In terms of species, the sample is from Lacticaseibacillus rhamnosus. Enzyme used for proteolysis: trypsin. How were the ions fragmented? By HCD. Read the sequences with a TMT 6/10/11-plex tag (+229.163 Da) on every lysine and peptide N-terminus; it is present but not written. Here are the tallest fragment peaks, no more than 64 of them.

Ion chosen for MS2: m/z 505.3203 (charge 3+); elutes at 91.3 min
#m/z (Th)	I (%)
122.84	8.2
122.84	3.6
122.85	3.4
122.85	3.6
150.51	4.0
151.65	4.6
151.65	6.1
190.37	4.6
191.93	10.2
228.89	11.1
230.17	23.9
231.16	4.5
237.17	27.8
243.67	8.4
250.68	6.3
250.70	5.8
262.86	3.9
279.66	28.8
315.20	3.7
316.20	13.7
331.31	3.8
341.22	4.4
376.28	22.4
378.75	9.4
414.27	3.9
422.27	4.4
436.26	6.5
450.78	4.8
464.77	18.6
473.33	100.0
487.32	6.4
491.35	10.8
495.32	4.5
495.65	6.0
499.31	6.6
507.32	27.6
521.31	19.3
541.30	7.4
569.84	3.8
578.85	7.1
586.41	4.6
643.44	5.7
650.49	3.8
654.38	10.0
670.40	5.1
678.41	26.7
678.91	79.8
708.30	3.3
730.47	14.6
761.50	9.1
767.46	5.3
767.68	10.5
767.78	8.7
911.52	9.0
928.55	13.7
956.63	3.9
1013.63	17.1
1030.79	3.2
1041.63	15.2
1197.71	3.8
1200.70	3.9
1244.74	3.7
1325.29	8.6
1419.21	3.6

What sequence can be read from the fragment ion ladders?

The uncharged mass of the precursor at m/z 505.3203 (3+) is 1512.939 Da.

y ladder from the C-terminus, baseline water + proton = 19.018:
y1 376.28: +357.26 = K(+229.16)
y2 473.33: +97.05 = P
y3 586.41: +113.08 = L/I
y4 643.44: +57.03 = G
y5 730.47: +87.03 = S
y7 956.63: +226.16 = possibly L/I + L/I
Difference between MH+ and the last y ion: 557.32 = a gap, left open

b series, read from the N-terminus, beginning at a proton (1.007):
b ion 928.55: +927.54 = a gap, left open
b ion 1041.63: +113.08 = L/I
Last b ion to whole peptide (MH+, less water): 454.31 = a gap that fits K(+229.16) + P (order open)

So far the sequence reads [gap 557.32][gap 226.16]SGLPK, with masses in place of the unread parts. Leu and Ile weigh the same, so both are written L.

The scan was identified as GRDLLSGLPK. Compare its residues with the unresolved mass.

The gap of 557.32 is (tmt)-GRD, calculated 557.312.
The gap of 226.16 is LL, calculated 226.168.
The peptide's calculated mass is 1512.939 Da.

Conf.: 0.99
Fragment annotation: cleaved tag = 230.17; y2++ = 237.17; b3++ = 279.66; y1 = 376.28; b6++ = 436.26; b7++ = 464.77; y2 = 473.33; p-H2O+++ = 499.31; b8++ = 521.31; b3-NH3 = 541.30; b9++ = 569.84; y3 = 586.41; y4 = 643.44; b4-NH3 = 654.38; y5 = 730.47; b5-NH3 = 767.46; b7-NH3 = 911.52; b7 = 928.55; y7 = 956.63; a8 = 1013.63; b8 = 1041.63